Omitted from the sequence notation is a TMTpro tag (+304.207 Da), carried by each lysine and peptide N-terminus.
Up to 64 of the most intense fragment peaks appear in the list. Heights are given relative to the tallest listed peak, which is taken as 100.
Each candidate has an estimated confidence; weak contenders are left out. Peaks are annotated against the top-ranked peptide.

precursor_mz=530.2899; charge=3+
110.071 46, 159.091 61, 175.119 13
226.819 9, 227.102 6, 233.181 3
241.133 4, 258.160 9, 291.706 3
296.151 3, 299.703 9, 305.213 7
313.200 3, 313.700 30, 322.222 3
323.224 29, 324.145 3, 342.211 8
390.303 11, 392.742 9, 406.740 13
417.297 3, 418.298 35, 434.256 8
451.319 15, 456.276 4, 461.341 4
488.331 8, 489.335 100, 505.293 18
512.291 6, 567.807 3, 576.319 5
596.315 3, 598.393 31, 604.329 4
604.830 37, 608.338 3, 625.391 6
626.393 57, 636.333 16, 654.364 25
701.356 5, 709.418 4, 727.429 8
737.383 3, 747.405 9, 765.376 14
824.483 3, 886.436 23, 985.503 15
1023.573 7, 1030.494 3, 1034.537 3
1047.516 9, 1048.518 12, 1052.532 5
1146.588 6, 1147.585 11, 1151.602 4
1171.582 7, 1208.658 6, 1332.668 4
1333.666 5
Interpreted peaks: 598.393 y2 | 505.293 b2 | 636.333 b3 | 451.319 y1 | 765.376 b4 | 727.429 y3 | 434.256 b1 | 305.213 whole tag | 709.418 y3-H2O | 737.383 a4 | 824.483 y4 | 608.338 a3
Best match: EAMEPEFK (very high, 99%)
Modifications: only the fixed ones; Elemental formula: C59[13C]14H115N11[15N]4O21S; Precursor error: +0.9 ppm; Intensity explained: 16%; Backbone bonds with an ion: 7 of 7; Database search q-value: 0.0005; Measured neutral mass: 1587.848 Da; Residues whose order the peaks leave open: none

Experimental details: The protease used was trypsin. The spectra were recorded on Orbitrap Fusion Lumos.